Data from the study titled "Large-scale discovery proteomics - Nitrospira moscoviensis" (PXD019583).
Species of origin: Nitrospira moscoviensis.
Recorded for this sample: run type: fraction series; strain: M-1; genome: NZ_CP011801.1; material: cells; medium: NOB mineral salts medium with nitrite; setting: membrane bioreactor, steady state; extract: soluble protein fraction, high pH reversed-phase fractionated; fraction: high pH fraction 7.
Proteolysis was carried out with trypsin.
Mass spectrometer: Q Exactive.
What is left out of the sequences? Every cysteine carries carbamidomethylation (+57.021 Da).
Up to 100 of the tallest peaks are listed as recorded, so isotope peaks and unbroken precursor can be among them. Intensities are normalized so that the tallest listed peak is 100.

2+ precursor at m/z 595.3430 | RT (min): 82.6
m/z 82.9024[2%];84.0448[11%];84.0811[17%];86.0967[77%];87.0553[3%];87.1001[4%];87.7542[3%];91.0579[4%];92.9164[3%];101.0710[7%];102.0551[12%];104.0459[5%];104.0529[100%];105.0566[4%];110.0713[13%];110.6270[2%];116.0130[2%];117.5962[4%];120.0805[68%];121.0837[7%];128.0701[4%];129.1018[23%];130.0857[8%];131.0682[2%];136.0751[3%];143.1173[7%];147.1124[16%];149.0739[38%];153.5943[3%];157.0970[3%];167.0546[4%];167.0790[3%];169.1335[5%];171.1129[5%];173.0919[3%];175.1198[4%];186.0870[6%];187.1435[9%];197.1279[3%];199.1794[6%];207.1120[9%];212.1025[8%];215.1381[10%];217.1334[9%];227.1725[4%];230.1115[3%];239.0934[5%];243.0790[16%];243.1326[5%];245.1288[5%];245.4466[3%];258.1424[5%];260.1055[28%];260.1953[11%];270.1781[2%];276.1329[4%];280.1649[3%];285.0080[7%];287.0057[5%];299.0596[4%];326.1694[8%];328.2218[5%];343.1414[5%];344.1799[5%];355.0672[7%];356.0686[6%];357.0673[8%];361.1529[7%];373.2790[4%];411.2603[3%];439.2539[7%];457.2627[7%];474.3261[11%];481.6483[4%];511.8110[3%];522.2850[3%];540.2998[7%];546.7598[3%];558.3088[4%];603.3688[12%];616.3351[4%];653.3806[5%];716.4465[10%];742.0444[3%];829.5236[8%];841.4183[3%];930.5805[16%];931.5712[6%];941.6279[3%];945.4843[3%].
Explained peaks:
y1	147.1124
y2	260.1953
y3	373.2790
y4	474.3261
y5	603.3688
y6	716.4465
y8	930.5805
b2	260.1055
b3	361.1529
y1-H2O	129.1018
y1-NH3	130.0857
b2-NH3	243.0790
b3-H2O	343.1414
TL-CO internal	187.1435
TL-H2O internal	197.1279
LI-CO internal	199.1794
QT-H2O internal	212.1025
TL internal	215.1381
LI internal	227.1725
QT internal	230.1115
IE internal	243.1326
IET-H2O internal	326.1694
TLI internal	328.2218
IET internal	344.1799
TLIE internal	457.2627
imm. E-H2O	84.0448
imm. K-NH3	84.0811
imm. L/I	86.0967
imm. Q	101.0710
imm. E	102.0551
imm. M	104.0529
imm. L/I M+1	87.1001
imm. M M+1	105.0566
Peptide call: MQTLIETLLK [0.99]
Calculated mass: 1188.6788 Da
Error: -6.2 ppm
Share of listed intensity explained: 57%
Bond coverage: 8 of 9
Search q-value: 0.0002
Observed mass: 1188.671 Da
Stretches of unproven order: M1-Q2